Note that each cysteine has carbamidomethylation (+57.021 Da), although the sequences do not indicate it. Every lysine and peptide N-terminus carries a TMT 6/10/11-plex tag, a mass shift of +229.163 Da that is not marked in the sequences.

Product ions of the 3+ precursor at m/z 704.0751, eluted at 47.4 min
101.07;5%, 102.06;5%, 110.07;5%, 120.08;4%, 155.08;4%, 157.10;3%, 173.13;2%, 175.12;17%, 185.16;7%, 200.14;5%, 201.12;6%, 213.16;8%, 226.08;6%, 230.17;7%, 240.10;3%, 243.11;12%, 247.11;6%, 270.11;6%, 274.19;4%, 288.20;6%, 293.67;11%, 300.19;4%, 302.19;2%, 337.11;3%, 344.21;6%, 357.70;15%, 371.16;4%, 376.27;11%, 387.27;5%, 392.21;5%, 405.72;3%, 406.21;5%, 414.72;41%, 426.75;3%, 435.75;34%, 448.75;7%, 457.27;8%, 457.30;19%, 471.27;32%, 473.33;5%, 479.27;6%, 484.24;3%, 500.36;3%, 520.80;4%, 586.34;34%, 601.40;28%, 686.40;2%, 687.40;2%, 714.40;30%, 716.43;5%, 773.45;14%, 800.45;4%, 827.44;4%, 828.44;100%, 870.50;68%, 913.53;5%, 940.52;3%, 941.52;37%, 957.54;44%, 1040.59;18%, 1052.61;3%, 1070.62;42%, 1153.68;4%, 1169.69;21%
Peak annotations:
175.12  y1 +R
274.19  y2 +V
387.27  y3 +I
500.36  y4 +I
601.40  y5 +T
716.43  y6 +D
773.45  y7 +G
870.50  y8 +P
435.75  y8^2+
957.54  y9 +S
479.27  y9^2+
1070.62  y10 +L
1169.69  y11 +V
344.21  b1 +N
457.30  b2 +L
586.34  b3 +E
714.40  b4 +Q
828.44  b5 +N
941.52  b6 +I
1040.59  b7 +V
1153.68  b8 +L
426.75  y8-18^2+
1052.61  y10-18
686.40  a4
800.45  a5
913.53  a6
155.08  internal PG
173.13  internal LS-28
185.16  internal IV-28
201.12  internal LS
213.16  internal IV
243.11  internal QN
270.11  internal PGD
300.19  internal VLS
371.16  internal PGDT
484.24  internal PGDTI
101.07  imm(Q)
102.06  imm(E)
230.17  cleaved tag
Proposed sequence: NLEQNIVLSPGDTIIVR (prob. 0.99)
PTMs: only the fixed ones; Molecular formula: C90[13C]4H161N24[15N]O29; Precursor mass error: +1.8 ppm; Intensity explained: 76%; Backbone bonds with an ion: 16 of 16; Protein's organism: Oceanidesulfovibrio marinus

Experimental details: Taxonomy: Oceanidesulfovibrio marinus. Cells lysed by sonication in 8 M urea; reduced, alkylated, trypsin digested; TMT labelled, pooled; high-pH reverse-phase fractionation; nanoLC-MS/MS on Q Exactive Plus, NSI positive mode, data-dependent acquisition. Sample details: run type: fraction series; strain: CS1; material: cells. Digested with trypsin. Recorded with HCD fragmentation (instrument: Q Exactive Plus).